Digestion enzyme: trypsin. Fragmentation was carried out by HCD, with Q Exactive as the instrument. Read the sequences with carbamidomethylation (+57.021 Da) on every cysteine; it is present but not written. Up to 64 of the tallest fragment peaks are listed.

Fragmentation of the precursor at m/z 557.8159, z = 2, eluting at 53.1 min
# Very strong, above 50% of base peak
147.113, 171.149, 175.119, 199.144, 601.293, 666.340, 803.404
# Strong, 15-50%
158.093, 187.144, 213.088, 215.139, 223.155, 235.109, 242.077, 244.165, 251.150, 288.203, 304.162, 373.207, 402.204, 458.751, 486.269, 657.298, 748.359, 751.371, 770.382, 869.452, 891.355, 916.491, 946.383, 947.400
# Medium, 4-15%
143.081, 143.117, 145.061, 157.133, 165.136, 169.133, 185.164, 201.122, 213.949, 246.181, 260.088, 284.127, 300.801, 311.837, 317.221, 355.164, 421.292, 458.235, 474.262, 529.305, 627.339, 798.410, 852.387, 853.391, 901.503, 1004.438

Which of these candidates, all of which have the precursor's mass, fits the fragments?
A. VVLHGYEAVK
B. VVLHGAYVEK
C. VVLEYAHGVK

(A)

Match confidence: very strong, 99%
Annotation: 147.113 -> y(1), 171.149 -> a(2), 199.144 -> b(2), 223.155 -> int(LH-CO), 246.181 -> y(2), 251.150 -> int(LH), 317.221 -> y(3), 402.204 -> y(7)²⁺, 458.751 -> y(8)²⁺, 666.340 -> y(6), 798.410 -> b(7), 803.404 -> y(7), 869.452 -> b(8), 916.491 -> y(8)